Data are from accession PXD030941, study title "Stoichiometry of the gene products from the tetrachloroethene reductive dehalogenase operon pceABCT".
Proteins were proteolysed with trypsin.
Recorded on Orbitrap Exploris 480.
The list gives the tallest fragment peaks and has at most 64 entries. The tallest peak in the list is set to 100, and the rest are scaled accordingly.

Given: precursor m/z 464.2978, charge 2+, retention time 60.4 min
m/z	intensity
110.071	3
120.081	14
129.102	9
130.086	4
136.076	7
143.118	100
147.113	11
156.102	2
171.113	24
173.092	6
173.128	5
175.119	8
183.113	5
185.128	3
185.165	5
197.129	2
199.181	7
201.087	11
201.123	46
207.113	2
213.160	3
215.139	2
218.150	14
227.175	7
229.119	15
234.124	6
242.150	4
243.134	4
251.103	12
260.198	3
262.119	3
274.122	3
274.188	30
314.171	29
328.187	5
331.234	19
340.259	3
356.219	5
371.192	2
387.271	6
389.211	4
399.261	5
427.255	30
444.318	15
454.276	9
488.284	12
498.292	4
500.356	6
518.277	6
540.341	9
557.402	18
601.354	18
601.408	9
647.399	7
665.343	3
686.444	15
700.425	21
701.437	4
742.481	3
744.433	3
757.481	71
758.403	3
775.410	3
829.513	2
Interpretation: GIAEIIIAK
Posterior probability: 99%
Elemental formula: C43H78N10O12; Calculated monoisotopic mass: 926.5801 Da; Intensity explained: 63%; Cleavages seen: 7 of 8; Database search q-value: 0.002; Observed mass: 926.581 Da; Order not fixed by the main ion series: G1-I2
Labelled peaks:
ion	m/z
y1-H2O	129.102
y1-NH3	130.086
a2	143.118
y1	147.113
b2	171.113
int. AE-CO	173.092
int. IA	185.128
int. II-CO	199.181
int. AE	201.087
y2-NH3	201.123
int. EI-CO	215.139
y2	218.150
int. II	227.175
b3	242.150
int. EI	243.134
int. IAE	314.171
y3	331.234
int. III	340.259
int. EII	356.219
b4	371.192
int. IAEI	427.255
y4	444.318
y5	557.402
y6	686.444
y7	757.481